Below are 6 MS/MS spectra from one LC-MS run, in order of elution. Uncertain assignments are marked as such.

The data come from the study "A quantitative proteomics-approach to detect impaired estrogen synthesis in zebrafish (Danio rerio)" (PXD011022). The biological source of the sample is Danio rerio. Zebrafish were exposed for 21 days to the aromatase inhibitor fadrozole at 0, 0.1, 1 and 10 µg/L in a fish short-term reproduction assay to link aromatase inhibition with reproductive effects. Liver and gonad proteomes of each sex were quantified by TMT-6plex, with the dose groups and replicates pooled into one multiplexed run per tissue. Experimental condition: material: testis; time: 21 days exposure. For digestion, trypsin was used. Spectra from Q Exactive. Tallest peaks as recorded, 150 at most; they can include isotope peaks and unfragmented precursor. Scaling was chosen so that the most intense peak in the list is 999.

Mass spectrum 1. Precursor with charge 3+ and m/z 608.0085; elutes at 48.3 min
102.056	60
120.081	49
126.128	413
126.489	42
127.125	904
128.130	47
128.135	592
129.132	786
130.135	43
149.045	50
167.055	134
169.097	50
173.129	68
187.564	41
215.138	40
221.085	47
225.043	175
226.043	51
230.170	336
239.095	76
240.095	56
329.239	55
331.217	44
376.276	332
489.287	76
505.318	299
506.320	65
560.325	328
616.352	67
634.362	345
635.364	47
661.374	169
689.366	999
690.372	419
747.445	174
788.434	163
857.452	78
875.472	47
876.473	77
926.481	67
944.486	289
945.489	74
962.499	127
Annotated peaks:
- y1 +K(+229.16), 376.28
- y2 +E, 505.32
- y3 +E, 634.36
- y4 +L, 747.45
- b1 +(+229.16)-T, 331.22
- b3 +GT, 489.29
- b4 +A, 560.33
- b5 +E, 689.37
- b6 +V, 788.43
- b7 +S, 875.47
- b8 +S, 962.50
- y3-H2O, 616.35
- b7-H2O, 857.45
- b8-H2O, 944.49
- a5, 661.37
- imm. E, 102.06
- tag ion, 230.17
- reporter, 126.13
- reporter, 127.13
- reporter, 128.13
- reporter, 128.14
- reporter, 129.13
- reporter, 130.14
- y2 isotope, 506.32
- y3 isotope, 635.36
- b5 isotope, 690.37
- b8-H2O isotope, 945.49
Peptide call: (+229.16)-TGTAEVSSILEEK(+229.16)
Confidence: 99%
Runners-up: none

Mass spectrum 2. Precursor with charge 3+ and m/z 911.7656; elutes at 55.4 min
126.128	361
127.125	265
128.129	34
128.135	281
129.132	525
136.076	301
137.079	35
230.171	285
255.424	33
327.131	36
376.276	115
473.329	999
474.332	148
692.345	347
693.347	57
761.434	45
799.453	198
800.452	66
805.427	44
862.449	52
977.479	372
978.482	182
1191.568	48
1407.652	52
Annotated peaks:
- y1 +K(+229.16), 376.28
- y2 +P, 473.33
- y5 +PND, 799.45
- b4, 692.35
- b5 +L, 805.43
- b6 +G, 862.45
- b7 +D, 977.48
- b9 +VD, 1191.57
- b11 +TD, 1407.65
- int. PND, 327.13
- imm. Y, 136.08
- tag ion, 230.17
- reporter, 126.13
- reporter, 127.13
- reporter, 128.13
- reporter, 128.14
- reporter, 129.13
- imm. Y isotope, 137.08
- y2 isotope, 474.33
- b4 isotope, 693.35
- y5 isotope, 800.45
- b7 isotope, 978.48
Peptide call: (+229.16)-FAEDLGDVDTDYGSGYPNDPK(+229.16)
Confidence: 90%
Runners-up: none

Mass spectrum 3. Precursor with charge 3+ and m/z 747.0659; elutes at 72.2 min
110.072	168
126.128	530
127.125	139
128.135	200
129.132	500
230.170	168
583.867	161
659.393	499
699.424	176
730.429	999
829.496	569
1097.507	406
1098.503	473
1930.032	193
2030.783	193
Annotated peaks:
- y9, 1097.51
- b4, 659.39
- b5 +A, 730.43
- b6 +V, 829.50
- tag ion, 230.17
- reporter, 126.13
- reporter, 127.13
- reporter, 128.14
- reporter, 129.13
- y9 isotope, 1098.50
Peptide call: (+229.16)-TITNAVITVPAYFNDSQR
Confidence: 60%
Runners-up: something else (confidence 40%)

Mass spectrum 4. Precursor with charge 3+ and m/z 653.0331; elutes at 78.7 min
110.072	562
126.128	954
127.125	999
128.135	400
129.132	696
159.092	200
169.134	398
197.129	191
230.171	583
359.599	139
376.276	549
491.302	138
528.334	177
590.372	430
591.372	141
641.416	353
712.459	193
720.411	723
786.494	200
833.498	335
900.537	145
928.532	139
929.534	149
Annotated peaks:
- y1 +K(+229.16), 376.28
- y2 +D, 491.30
- y3 +V, 590.37
- b4, 720.41
- b5 +I, 833.50
- imm. H, 110.07
- imm. W, 159.09
- tag ion, 230.17
- reporter, 126.13
- reporter, 127.13
- reporter, 128.14
- reporter, 129.13
- y3 isotope, 591.37
Peptide call: (+229.16)-FITEIWHPNVDK(+229.16)
Confidence: 90%
Runners-up: none
Looks chimeric with: (+229.16)-IAGGLASELEPVVDK(+229.16) (3+, m/z 652.72): b4 528.33, b5 641.42, b6 712.46, y5 786.49, b8 928.53

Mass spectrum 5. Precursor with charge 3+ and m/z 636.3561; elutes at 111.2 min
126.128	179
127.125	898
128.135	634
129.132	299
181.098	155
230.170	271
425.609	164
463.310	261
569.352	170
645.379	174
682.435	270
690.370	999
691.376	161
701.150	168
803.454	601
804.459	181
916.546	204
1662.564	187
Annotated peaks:
- y2 +SK(+229.16), 463.31
- b4, 690.37
- b5 +L, 803.45
- b6 +L, 916.55
- y4-NH3, 645.38
- tag ion, 230.17
- reporter, 126.13
- reporter, 127.13
- reporter, 128.14
- reporter, 129.13
- b4 isotope, 691.38
- b5 isotope, 804.46
Peptide call: (+229.16)-TIMDLLEEAQASK(+229.16)
Confidence: 90%
Runners-up: none

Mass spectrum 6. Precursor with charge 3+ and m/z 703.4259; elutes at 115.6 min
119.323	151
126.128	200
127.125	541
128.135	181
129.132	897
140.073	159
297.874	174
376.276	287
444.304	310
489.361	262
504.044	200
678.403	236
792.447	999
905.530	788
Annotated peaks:
- y1 +K(+229.16), 376.28
- y2 +L, 489.36
- b2 +(+229.16)-TL, 444.30
- b4 +FS, 678.40
- b5 +N, 792.45
- b6 +I, 905.53
- reporter, 126.13
- reporter, 127.13
- reporter, 128.14
- reporter, 129.13
Peptide call: (+229.16)-TLFSNIVLSGGSTLLK(+229.16)
Confidence: 90%
Runners-up: none